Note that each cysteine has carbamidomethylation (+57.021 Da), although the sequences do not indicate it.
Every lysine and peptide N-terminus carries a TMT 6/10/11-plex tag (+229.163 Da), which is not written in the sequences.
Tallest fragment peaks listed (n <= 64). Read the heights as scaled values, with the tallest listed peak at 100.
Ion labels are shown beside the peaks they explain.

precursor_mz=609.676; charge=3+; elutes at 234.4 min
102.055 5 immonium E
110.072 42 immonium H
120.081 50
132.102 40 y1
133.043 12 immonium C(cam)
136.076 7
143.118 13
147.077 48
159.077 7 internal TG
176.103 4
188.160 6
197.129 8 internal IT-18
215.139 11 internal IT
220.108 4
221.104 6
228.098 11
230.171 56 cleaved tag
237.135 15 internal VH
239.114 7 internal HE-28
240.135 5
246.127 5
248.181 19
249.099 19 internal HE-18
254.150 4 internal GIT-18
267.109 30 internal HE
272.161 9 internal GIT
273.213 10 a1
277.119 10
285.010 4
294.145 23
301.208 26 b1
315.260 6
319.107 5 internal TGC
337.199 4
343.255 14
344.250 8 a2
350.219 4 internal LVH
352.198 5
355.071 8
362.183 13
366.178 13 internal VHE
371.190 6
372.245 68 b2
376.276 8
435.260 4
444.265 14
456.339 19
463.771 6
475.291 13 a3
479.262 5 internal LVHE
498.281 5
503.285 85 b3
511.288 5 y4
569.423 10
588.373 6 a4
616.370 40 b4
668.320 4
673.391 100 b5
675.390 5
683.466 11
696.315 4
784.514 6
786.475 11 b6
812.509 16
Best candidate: AAMLGITGCLVHEIL
P(correct): 50%
Alternative assignments: AAMLGITGCLVHELL [50%]
The I/L forms fit the peaks equally well.

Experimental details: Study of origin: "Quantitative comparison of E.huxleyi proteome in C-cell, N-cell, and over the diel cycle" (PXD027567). The sample was obtained from Emiliania huxleyi. Peptides were produced with trypsin as the protease. The peptide ions were fragmented by HCD; the mass spectrometer was Q Exactive HF.